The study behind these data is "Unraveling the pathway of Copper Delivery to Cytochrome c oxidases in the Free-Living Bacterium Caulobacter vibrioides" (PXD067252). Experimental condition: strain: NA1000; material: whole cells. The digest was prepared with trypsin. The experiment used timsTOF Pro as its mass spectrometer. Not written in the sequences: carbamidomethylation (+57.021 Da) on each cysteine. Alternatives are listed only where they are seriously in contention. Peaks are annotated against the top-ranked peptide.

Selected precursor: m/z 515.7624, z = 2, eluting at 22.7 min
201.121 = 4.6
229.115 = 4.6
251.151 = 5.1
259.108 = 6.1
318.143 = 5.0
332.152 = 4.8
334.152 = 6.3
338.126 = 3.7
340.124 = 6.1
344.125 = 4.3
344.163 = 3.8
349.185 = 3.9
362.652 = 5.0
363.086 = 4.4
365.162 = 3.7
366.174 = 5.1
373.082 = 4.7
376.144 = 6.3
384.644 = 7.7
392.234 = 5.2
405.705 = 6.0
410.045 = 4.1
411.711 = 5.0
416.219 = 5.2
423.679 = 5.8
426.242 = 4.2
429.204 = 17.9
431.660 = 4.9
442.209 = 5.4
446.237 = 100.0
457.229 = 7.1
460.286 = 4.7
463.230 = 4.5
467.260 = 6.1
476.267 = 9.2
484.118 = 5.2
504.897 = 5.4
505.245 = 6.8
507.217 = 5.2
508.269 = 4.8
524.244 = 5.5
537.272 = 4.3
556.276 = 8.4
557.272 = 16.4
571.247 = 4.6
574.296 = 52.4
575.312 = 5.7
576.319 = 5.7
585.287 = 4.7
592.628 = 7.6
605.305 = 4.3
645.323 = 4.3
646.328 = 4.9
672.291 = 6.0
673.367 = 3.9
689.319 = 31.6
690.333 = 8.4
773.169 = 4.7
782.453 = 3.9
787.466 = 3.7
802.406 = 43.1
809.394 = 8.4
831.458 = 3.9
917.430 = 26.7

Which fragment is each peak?
a2 at 201.12, b2 at 229.12, y3-NH3 at 332.15, y3 at 349.19, y4-NH3 at 429.20, y4 at 446.24, b4 at 457.23, y5-H2O at 556.28, y5-NH3 at 557.27, y5 at 574.30, b5 at 585.29, y6-NH3 at 672.29, y6 at 689.32, y7 at 802.41, y8 at 917.43

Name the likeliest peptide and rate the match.
1) LDLDQPSSR | 99%